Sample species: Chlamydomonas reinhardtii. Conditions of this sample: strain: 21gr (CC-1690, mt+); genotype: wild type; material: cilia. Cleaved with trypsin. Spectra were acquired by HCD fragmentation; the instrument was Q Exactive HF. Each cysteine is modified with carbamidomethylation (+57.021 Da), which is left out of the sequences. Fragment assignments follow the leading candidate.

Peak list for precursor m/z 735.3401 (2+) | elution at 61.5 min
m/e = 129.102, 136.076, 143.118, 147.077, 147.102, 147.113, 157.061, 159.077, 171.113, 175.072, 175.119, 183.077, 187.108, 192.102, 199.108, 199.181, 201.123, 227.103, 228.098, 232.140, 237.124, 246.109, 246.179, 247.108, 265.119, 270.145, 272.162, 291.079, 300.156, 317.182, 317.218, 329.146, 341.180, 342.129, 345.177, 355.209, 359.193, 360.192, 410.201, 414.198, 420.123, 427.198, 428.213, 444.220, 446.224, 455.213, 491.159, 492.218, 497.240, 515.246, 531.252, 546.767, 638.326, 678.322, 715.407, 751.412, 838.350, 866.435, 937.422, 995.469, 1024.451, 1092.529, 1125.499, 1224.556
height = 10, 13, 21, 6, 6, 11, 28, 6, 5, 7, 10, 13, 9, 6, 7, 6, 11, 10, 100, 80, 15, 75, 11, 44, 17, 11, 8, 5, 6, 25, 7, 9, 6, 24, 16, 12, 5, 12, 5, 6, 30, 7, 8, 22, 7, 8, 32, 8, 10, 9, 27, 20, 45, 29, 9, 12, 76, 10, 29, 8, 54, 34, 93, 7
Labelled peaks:
143.118,AV-CO internal
147.077,a2
157.061,b2-H2O
159.077,SA internal
171.113,AV internal
175.072,b2
175.119,y1
187.108,SV internal
201.123,VT internal
228.098,b3-H2O
232.140,y2
246.109,b3
272.162,AVT internal
317.182,a4
345.177,b4
359.193,SAVT internal
427.198,y4-NH3
428.213,b5-H2O
444.220,y4
446.224,b5
515.246,b6-H2O
531.252,y5
678.322,y6
838.350,y7
937.422,y8
1024.451,y9
1125.499,y10
1224.556,y11
Likeliest peptide: SSAVTSVCFSPDGR - 99%
Elemental formula: C60H96N18O23S
Calculated monoisotopic mass: 1468.6616 Da
Error: +2.7 ppm
Share of listed intensity explained: 61%
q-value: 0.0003
Species: Chlamydomonas reinhardtii
Precursor neutral mass: 1468.666 Da
Peptide ends: one end was not made by the enzyme